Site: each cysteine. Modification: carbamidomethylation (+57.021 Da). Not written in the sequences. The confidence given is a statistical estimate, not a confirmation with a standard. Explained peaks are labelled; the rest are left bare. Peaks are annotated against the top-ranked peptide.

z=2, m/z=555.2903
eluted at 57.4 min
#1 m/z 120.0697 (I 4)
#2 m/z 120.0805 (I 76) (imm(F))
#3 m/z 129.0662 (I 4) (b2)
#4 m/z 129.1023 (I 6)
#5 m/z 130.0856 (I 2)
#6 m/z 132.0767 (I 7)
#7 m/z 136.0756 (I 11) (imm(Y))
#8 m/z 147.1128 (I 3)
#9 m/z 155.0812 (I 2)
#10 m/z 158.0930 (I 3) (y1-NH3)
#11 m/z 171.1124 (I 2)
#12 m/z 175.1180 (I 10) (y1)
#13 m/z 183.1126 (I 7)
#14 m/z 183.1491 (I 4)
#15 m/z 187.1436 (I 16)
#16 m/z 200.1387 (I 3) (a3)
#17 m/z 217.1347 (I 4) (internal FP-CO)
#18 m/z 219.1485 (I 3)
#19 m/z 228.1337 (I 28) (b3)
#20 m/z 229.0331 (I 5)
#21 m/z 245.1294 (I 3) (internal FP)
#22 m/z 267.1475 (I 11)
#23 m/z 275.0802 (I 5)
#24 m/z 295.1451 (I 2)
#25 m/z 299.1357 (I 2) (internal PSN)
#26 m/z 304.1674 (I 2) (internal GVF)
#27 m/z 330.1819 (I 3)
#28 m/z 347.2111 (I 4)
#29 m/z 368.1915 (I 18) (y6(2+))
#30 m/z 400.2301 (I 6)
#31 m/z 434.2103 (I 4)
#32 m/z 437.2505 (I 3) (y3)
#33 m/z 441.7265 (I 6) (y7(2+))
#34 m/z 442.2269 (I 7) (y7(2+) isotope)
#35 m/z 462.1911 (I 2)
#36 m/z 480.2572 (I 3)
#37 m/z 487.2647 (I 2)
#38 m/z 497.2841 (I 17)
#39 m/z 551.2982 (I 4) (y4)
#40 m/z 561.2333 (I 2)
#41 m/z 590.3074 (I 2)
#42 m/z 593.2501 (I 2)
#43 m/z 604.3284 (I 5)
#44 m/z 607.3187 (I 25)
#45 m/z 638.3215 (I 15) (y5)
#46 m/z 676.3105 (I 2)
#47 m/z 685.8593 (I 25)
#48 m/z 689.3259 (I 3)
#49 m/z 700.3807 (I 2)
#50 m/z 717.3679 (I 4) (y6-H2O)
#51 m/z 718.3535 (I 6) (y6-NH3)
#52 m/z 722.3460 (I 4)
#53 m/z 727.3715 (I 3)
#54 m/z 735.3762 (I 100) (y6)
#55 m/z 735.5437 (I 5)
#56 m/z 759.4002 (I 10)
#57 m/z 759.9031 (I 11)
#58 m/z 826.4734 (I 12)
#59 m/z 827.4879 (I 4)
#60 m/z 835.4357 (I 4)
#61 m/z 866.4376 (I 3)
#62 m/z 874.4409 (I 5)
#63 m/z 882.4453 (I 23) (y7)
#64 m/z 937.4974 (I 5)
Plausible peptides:
1. AGVFPSNYVR, high, 99%
Mass error: -0.4 ppm
Explained intensity: 56%
Bond coverage: 7 of 9
Precursor neutral mass: 1108.566 Da
Residues the ladder does not order: A1-G2, Y8-V9

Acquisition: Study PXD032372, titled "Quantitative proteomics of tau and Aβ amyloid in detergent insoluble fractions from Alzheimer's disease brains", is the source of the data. The biological material was derived from Homo sapiens. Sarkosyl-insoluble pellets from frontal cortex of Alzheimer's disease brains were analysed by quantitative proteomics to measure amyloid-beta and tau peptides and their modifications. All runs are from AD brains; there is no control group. Experimental condition: material: frontal cortex; clinical group: Alzheimer's disease. Digested with trypsin. Which instrument and fragmentation? Orbitrap Eclipse and HCD.